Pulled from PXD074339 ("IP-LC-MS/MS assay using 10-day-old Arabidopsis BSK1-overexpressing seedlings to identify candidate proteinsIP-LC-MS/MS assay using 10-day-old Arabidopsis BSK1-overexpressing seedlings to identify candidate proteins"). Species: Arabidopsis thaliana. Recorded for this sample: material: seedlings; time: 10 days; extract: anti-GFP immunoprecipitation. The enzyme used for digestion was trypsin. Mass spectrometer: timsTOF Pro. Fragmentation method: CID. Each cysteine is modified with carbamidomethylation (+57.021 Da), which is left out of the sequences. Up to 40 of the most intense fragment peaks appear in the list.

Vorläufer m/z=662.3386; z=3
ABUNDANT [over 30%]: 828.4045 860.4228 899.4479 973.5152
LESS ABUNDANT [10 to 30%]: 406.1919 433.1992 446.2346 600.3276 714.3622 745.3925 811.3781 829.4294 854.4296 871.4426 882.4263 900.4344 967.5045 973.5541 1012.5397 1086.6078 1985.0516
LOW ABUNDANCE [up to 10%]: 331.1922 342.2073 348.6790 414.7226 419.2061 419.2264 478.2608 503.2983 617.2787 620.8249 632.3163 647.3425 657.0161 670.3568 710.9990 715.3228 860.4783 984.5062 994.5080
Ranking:
- IRNDTNNAILDLWDSPK: 99%
Calculated monoisotopic mass: 1984.0014 Da; Precursor error: -3.7 ppm; Cleavages seen: 10 of 16; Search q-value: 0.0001; Observed mass: 1983.994 Da; Residues whose order the peaks leave open: I1-T5, D14-S15, P16-K17
Ion assignments: 899.4479 is b8; 973.5152 is y8; 860.4228 is y7; 828.4045 is b7; 714.3622 is b6; 1086.6078 is y9; 811.3781 is b7-NH3; 406.1919 is b7-NH3^2; 745.3925 is y6; 1012.5397 is b9; 600.3276 is b5; 871.4426 is b15^2; 446.2346 is y4; 882.4263 is b8-NH3; 994.5080 is b9-H2O; 632.3163 is y5; 620.8249 is b11^2; 478.2608 is y8-H2O^2; 348.6790 is b6-H2O^2; 342.2073 is int. ILD